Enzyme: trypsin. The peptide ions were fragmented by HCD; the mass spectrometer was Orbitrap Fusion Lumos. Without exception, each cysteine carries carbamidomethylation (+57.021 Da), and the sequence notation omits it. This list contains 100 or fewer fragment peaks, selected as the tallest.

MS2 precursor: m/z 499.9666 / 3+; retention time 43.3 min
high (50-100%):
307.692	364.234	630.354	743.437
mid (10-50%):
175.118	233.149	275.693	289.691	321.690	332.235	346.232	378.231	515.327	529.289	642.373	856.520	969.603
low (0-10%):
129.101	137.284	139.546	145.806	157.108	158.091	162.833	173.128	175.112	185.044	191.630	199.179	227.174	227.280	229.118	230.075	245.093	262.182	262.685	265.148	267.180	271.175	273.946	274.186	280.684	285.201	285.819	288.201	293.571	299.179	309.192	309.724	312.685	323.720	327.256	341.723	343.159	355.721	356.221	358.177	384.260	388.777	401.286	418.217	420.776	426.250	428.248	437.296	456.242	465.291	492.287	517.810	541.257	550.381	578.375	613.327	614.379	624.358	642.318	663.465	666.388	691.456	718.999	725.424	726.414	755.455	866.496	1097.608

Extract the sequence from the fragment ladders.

Charge 3+ and m/z 499.9666 put the neutral mass of the precursor at 1496.878 Da.

y series | from C-terminus | start H2O + H+ (19.018):
y1 175.118: +156.100 = R
y2 288.201: +113.083 = L/I
y3 401.286: +113.085 = L/I
y4 515.327: +114.041 = N
y5 630.354: +115.027 = D
y6 743.437: +113.083 = L/I
y7 856.520: +113.083 = L/I
y8 969.603: +113.083 = L/I
Gap from the last y ion to MH+: 528.28 = a gap (residues unknown)

Starting from a proton (1.007), the b series reads from the N-terminus:
b2 285.201: +284.194 = perhaps K + R (order unknown)
b4 529.289: +244.088 = perhaps D + E, or M(+15.99) + P (order unknown)
b5 642.373: +113.084 = L/I
b6 755.455: +113.082 = L/I
b? 1097.608: +342.153 = a gap (residues unknown)
Subtract the last b ion from the whole peptide (MH+, less water): 382.27 = a gap (residues unknown)

Partial sequence: <284.194><244.088>LLLDNLLR. Each L may be isoleucine.

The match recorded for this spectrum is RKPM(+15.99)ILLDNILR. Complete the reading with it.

The gap of 284.194 is RK, calculated 284.196.
The gap of 244.088 is PM(+15.99), calculated 244.088.
Its calculated mass is 1496.886 Da, and the precursor gives 1496.878.

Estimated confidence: very high
Ion assignments: [(157.108, "y1-H2O"), (158.091, "y1-NH3"), (175.118, "y1"), (191.630, "b3^2+"), (199.179, "int IL-CO"), (227.174, "int IL"), (229.118, "int LD"), (230.075, "int DN"), (245.093, "int PM(+15.99)"), (265.148, "b4^2+"), (271.175, "y2-NH3"), (285.201, "b2"), (288.201, "y2"), (312.685, "b5-H2O^2+"), (321.690, "b5^2+"), (343.159, "int LDN"), (358.177, "int PM(+15.99)I"), (378.231, "b6^2+"), (384.260, "y3-NH3"), (401.286, "y3"), (456.242, "int LLDN"), (465.291, "b4-CH4SO"), (492.287, "b8^2+"), (515.327, "y4"), (529.289, "b4"), (578.375, "b5-CH4SO"), (613.327, "y5-NH3"), (614.379, "a5"), (624.358, "b5-H2O"), (630.354, "y5"), (642.373, "b5"), (691.456, "b6-CH4SO"), (725.424, "y6-H2O"), (726.414, "y6-NH3"), (743.437, "y6"), (755.455, "b6"), (856.520, "y7"), (969.603, "y8"), (1097.608, "b9")]